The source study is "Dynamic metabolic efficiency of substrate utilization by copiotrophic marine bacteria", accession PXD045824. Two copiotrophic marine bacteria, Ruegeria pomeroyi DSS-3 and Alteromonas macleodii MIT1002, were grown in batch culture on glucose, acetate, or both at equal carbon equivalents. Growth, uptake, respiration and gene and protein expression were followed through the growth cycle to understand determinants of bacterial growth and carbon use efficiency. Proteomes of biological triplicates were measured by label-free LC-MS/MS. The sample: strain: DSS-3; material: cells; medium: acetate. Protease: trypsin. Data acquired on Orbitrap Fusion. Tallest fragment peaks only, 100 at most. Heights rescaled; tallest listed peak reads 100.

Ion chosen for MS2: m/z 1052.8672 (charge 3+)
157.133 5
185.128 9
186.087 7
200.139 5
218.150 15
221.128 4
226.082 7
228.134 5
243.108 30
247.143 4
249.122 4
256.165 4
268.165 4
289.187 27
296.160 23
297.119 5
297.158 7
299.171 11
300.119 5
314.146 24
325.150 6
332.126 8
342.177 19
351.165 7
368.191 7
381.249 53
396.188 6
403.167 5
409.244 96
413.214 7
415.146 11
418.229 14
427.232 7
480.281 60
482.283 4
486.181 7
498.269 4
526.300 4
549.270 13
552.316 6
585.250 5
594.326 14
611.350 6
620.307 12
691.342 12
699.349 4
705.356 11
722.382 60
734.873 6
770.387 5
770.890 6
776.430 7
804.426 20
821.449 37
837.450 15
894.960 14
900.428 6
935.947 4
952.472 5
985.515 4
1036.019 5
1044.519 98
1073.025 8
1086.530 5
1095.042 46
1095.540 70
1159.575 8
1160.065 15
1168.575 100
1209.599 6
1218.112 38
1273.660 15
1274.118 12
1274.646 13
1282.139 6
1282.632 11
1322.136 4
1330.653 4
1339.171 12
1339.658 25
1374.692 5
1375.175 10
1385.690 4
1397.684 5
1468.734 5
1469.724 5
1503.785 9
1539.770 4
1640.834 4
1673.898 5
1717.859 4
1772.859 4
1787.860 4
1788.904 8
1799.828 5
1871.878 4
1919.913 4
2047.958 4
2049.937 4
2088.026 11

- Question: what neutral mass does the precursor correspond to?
  By the relation M = (m/z − 1.00728) × 3, M is 3155.580 Da.

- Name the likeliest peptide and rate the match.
  #1 [-17.0265]-QIALANQVFTPSDDAVTEAREILAAMEAAK	very strong

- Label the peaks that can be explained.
  218.150 [y2+], 289.187 [y3+], 418.229 [y4+], 549.270 [y5+], 620.307 [y6+], 691.342 [y7+], 804.426 [y8+], 1503.785 [y14+], 1673.898 [y16+], 837.450 [y16++], 1788.904 [y17+], 894.960 [y17++], 952.472 [y18++], 2088.026 [y20+], 1044.519 [y20++], 1095.042 [y21++], 1168.575 [y22++], 1218.112 [y23++], 1282.139 [y24++], 1339.171 [y25++], 1374.692 [y26++], 296.160 [b3+], 409.244 [b4+], 480.281 [b5+], 594.326 [b6+], 722.382 [b7+], 821.449 [b8+], 200.139 [y2-H2O+], 1086.530 [y21-NH3++], 1159.575 [y22-H2O++], 1160.065 [y22-NH3++], 1209.599 [y23-NH3++], 1330.653 [y25-NH3++], 705.356 [b7-NH3+], 268.165 [a3+], 381.249 [a4+], 157.133 [internal-IA-CO], 185.128 [internal-IA], 186.087 [internal-AN], 221.128 [internal-FT-CO], 228.134 [internal-QV], 243.108 [internal-NQ], 247.143 [internal-VF], 249.122 [internal-FT], 256.165 [internal-ALA], 299.171 [internal-LAN], 300.119 [internal-PSD], 314.146 [internal-ANQ], 332.126 [internal-AME], 342.177 [internal-NQV], 403.167 [internal-AAME], 413.214 [internal-ANQV], 415.146 [internal-PSDD], 427.232 [internal-LANQ], 486.181 [internal-PSDDA], 585.250 [internal-PSDDAV], 1095.540 [y21++ isotope], 1282.632 [y24++ isotope]